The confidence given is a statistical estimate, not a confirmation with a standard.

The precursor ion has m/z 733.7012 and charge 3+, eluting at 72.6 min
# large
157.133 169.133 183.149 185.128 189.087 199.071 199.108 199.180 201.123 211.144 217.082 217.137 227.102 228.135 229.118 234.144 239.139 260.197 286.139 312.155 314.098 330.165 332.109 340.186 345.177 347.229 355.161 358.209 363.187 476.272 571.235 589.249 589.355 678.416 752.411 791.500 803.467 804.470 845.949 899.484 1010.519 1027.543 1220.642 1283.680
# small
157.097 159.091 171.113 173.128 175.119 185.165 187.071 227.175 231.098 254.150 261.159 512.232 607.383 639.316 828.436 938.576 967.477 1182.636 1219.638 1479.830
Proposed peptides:
- DTDASVMPELIQFYIIESK [0.99]
Modifications: none
Molecular formula: C99H155N21O33S
Share of listed intensity explained: 38%
Cleavages seen: 10 of 18
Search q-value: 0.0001
Protein's organism: Aliivibrio salmonicida
Neutral mass: 2198.082 Da
Interpreted peaks:
ion	m/z
a2	189.087
b2-H2O	199.071
b2	217.082
y2	234.144
internal IES-H2O	312.155
b3-H2O	314.098
internal IES	330.165
b3	332.109
internal PEL	340.186
y3-H2O	345.177
y3	363.187
y4	476.272
b6-H2O	571.235
b6	589.249
y5	589.355
y6	752.411
y7	899.484
y8-NH3	1010.519
y8	1027.543

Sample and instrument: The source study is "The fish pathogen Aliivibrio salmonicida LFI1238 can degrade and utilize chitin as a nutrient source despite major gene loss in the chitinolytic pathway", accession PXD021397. The sample was obtained from Aliivibrio salmonicida LFI1238. Sample conditions: strain: LFI1238; medium: minimal medium with 1% beta-chitin as sole carbon source; time: mid-exponential phase. Proteins were proteolysed with trypsin. The measurements used Q Exactive as the mass spectrometer and HCD for fragmentation.